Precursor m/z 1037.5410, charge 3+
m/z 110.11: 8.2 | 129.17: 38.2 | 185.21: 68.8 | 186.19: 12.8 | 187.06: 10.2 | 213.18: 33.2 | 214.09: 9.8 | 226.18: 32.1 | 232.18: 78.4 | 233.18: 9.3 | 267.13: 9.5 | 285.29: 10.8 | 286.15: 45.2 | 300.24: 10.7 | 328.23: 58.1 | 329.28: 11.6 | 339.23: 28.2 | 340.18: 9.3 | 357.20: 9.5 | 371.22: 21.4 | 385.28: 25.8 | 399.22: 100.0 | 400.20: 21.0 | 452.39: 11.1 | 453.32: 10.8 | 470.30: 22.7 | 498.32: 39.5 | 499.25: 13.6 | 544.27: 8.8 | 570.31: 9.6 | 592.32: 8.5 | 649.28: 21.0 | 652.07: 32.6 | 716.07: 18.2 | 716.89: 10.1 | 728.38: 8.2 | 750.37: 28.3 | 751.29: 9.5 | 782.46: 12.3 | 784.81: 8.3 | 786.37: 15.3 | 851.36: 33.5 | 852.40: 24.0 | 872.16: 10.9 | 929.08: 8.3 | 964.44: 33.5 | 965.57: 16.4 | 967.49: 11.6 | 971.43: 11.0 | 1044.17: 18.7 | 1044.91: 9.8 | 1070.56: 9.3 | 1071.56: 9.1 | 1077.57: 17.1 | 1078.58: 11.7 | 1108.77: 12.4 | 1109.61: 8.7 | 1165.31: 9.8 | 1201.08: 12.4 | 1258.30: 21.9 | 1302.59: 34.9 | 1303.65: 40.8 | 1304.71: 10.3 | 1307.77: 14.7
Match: LVDAVVNAIEHYNEIKPQLLTTGGTSDGR
P(correct): 0.99
Chemical formula: C135H220N38O46
Precursor mass error: -1.0 ppm
Matched intensity: 61%
Bond coverage: 18 of 28
Neutral mass: 3109.601 Da
Annotation: 232.18 is y2, 592.32 is y6, 649.28 is y7, 750.37 is y8, 851.36 is y9, 964.44 is y10, 1077.57 is y11, 1302.59 is y13, 652.07 is y13++, 716.07 is y14++, 1044.17 is y19++, 1108.77 is y20++, 1165.31 is y21++, 1201.08 is y22++, 213.18 is b2, 328.23 is b3, 399.22 is b4, 498.32 is b5, 782.46 is b8, 784.81 is b14++, 185.21 is a2, 300.24 is a3, 371.22 is a4, 470.30 is a5, 110.11 is imm. H, 400.20 is b4 iso1, 499.25 is b5 iso1, 751.29 is y8 iso1, 965.57 is y10 iso1, 1078.58 is y11 iso1

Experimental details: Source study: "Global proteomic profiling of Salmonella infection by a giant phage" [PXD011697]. Material from Salmonella phage SPN3US was analysed. Experimental condition: material: cells; medium: M9CA medium with glucose. Proteins were digested with trypsin. Acquired on Orbitrap Fusion Lumos. Fragment m/z values are accurate only to about 0.5.